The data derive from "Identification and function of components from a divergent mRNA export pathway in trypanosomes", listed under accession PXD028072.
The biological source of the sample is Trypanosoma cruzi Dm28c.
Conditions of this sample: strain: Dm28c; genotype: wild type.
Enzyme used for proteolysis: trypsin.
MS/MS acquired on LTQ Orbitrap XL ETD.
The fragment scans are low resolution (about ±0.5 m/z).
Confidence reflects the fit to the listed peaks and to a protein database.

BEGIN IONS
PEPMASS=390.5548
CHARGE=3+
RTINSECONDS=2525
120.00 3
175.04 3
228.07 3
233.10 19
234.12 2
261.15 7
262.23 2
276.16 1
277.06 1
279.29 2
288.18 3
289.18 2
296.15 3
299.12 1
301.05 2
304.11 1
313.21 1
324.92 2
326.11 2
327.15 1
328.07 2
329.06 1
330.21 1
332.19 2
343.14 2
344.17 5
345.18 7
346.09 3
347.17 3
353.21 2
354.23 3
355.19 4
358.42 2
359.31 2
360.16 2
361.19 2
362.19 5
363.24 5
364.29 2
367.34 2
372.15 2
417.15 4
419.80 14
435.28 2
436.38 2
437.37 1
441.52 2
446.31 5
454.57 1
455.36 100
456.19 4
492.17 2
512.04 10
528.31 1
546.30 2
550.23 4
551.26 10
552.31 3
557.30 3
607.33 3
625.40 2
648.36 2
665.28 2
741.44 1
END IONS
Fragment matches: y4 at 557.30; y7^2 +PAI at 419.80; y8^2 +A at 455.36; y9^2 +I at 512.04; b2 +FI at 261.15; a2 at 233.10
Possible identities:
  FIAPAIHC[Carbamidomethyl]LK	99%
Mods: carbamidomethylation on C8 | Monoisotopic mass: 1168.6427 Da | Share of listed intensity explained: 51% | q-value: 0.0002 | Organism: Trypanosoma cruzi | Order not fixed by the main ion series: P4-I6, H7-K10